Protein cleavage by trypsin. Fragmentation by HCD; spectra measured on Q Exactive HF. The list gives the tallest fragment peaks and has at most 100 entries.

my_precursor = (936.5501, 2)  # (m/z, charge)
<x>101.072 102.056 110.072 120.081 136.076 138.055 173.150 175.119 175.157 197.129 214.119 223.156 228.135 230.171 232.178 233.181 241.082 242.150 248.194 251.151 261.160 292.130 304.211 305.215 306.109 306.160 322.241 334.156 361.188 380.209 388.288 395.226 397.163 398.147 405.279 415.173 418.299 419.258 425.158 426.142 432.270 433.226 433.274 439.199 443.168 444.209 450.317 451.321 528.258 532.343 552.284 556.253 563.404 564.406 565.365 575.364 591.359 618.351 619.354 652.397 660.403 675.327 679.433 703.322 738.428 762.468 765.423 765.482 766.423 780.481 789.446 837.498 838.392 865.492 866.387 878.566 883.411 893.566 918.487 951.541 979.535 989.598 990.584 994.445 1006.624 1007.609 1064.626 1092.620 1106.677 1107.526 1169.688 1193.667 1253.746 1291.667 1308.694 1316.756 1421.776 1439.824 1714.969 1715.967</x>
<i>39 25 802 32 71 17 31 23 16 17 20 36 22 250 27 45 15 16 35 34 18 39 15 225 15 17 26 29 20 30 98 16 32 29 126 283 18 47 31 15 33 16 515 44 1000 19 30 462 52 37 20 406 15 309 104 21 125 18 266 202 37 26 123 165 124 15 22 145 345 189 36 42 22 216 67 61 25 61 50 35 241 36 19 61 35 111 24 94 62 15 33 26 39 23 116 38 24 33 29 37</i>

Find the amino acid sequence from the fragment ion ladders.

Neutral precursor mass: 1871.086 Da, from m/z 936.5501 at charge 2+.

y fragments, read from the C-terminus, starting with one water and one proton (19.018):
y1 451.321: +432.303 = K(+304.21)
y2 564.406: +113.085 = L/I
y3 679.433: +115.027 = D
y4 780.481: +101.048 = T
y5 893.566: +113.085 = L/I
y6 1007.609: +114.043 = N
y7 1106.677: +99.068 = V
y8 1253.746: +147.069 = F
y9 1439.824: +186.078 = W
Between the last y ion and the whole peptide (MH+): 432.27 = Q with the terminal +304.21

b ladder, starting at 1.007 for a proton, read from the N-terminus:
b1 433.274: +432.267 = Q with the terminal +304.21
b2 619.354: +186.080 = W
b3 766.423: +147.069 = F
b4 865.492: +99.069 = V
b5 979.535: +114.043 = N
b6 1092.620: +113.085 = L/I
b7 1193.667: +101.047 = T
b8 1308.694: +115.027 = D
b9 1421.776: +113.082 = L/I
Step from the final b ion to the whole peptide (MH+ - H2O): 432.31 = K(+304.21)

Matched to [TMTpro]-QWFVNITDIK[TMTpro], 1871.080 Da calc. The steps do not tell L from I, so the letters chosen there are not shown by the ladders.

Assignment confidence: 0.99
Identified fragments:
- 433.27: b1
- 451.32: y1
- 766.42: b3
- 564.41: y2
- 619.35: b2
- 979.54: b5
- 305.22: tag ion
- 865.49: b4
- 780.48: y4
- 405.28: a1
- 591.36: a2
- 738.43: a3
- 679.43: y3
- 1308.69: b8
- 1007.61: y6
- 1092.62: b6
- 1106.68: y7
- 893.57: y5
- 837.50: a4
- 1253.75: y8
- 101.07: Imm-Q
- 989.60: y6-H2O
- 951.54: a5
- 1439.82: y9
- 120.08: Imm-F
- 334.16: internal WF
- 1193.67: b7
- 1421.78: b9
- 1064.63: a6
- 1291.67: b8-NH3
- 228.14: internal NI
- 214.12: internal VN
- 361.19: internal FVN
- 990.58: y6-NH3
- 444.21: internal NITD
- 306.16: internal WF-CO
- 433.23: internal WFV
- 762.47: y4-H2O